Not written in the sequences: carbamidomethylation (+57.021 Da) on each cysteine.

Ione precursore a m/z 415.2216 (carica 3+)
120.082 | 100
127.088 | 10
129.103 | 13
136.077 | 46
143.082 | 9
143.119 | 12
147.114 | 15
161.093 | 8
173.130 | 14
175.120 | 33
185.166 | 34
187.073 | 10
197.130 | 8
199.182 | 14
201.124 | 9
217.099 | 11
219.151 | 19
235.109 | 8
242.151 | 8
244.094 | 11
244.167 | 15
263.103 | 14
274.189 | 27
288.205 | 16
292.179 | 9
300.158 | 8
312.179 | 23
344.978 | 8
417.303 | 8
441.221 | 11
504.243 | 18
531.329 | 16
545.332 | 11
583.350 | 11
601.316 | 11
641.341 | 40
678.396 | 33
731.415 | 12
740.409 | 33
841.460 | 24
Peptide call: FDAGIVSLEHR - 99%
PTMs: none
Calculated mass: 1242.6357 Da
Precursor error: +5.8 ppm
Bonds covered: 6 of 10
Observed mass: 1242.643 Da
Stretches of unproven order: F1-D2, A3-I5, S7-L8
Fragment assignments:
imm(F) 120.082
y5+ 641.341
y1+ 175.120
y6+ 740.409
y2+ 312.179
b5+ 504.243
b2+ 263.103
y3+ 441.221
int DAG 244.094
a2+ 235.109
int AGI 242.151

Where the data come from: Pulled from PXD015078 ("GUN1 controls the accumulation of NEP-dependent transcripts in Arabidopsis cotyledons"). In terms of species, the sample is from Arabidopsis thaliana. Sample conditions: strain: Col-0; genotype: wild type; material: seedlings (cotyledons); treatment: lincomycin; time: 6 days after sowing; extract: soluble protein fraction. The digestion used trypsin. MS used: Q Exactive.